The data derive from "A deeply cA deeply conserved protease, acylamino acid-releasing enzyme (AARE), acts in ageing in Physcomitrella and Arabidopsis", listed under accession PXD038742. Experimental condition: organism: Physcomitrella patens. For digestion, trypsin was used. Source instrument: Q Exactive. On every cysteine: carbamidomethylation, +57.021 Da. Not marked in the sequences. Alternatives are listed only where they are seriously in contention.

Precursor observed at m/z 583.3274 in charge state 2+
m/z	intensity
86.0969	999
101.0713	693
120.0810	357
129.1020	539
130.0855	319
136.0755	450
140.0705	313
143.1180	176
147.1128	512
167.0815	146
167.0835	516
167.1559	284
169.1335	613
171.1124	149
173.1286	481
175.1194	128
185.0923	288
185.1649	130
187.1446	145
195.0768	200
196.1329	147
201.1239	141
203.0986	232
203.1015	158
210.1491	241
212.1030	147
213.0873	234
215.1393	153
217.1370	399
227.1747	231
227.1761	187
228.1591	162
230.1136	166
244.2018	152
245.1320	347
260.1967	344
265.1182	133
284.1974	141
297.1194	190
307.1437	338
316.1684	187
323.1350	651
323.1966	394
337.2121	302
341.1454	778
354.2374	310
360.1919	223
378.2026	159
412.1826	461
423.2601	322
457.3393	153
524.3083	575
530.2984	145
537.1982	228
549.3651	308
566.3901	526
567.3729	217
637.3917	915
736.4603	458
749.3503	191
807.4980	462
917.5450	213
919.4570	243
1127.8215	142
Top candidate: ETQAVLTYIK (0.99)
Explained intensity: 44%; Bonds covered: 7 of 9; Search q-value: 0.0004; Protein: Large ribosomal subunit protein uL22c (LOC112285439, A0A2K1K7H4); Residues: 130-139; Precursor neutral mass: 1164.640 Da; Stretches of unproven order: E1-Q3
Peak labels:
86.0969: Imm-L/I
101.0713: Imm-Q
129.1020: y1-H2O
130.0855: y1-NH3
136.0755: Imm-Y
147.1128: y1
203.1015: a2
213.0873: b2-H2O
260.1967: y2
284.1974: int. AVL
341.1454: b3-H2O
360.1919: int. LTY-H2O
378.2026: int. LTY
412.1826: b4-H2O
423.2601: y3
524.3083: y4
637.3917: y5
736.4603: y6
807.4980: y7
917.5450: y8-H2O
Another precursor seems to contribute: LMAVLVDDCK/2 at m/z 582.29, with b2 245.1320, y2 307.1437, b3 316.1684, y4 537.1982, y6 749.3503, y8 919.4570